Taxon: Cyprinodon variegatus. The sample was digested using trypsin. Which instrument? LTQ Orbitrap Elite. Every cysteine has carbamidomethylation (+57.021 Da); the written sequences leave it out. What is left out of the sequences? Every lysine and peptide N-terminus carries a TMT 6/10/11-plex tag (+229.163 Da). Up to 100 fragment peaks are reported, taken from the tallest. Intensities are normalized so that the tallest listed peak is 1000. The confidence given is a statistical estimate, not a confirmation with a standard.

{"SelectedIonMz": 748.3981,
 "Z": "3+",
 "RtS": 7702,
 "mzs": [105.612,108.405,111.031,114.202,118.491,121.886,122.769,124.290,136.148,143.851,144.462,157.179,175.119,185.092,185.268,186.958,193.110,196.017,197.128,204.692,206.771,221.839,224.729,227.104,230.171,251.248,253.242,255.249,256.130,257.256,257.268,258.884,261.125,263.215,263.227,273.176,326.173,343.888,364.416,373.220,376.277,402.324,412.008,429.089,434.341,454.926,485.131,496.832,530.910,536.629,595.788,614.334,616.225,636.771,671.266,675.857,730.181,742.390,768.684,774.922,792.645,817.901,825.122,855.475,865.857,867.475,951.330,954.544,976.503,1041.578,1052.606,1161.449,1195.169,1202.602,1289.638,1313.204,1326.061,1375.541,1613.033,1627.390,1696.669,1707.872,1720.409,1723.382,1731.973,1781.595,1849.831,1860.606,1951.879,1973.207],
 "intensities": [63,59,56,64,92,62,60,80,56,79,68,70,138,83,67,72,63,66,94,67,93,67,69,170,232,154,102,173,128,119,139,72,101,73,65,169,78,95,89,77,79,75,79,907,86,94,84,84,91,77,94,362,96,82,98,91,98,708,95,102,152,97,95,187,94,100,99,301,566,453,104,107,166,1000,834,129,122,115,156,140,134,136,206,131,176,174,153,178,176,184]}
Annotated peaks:
  175.119 y1
  326.173 y5²⁺
  976.503 y8
  1202.602 y10
  1289.638 y11
  614.334 b4
  742.390 b5
  855.475 b6
  954.544 b7
  1041.578 b8
  230.171 whole tag
Assignment: GPTEQLVSPEPEVYAIER (prob. 90%)
Formula: C97[13C]4H160N23[15N]O33 | Monoisotopic mass: 2242.1684 Da | Mass error: +1.8 ppm | Explained intensity: 35%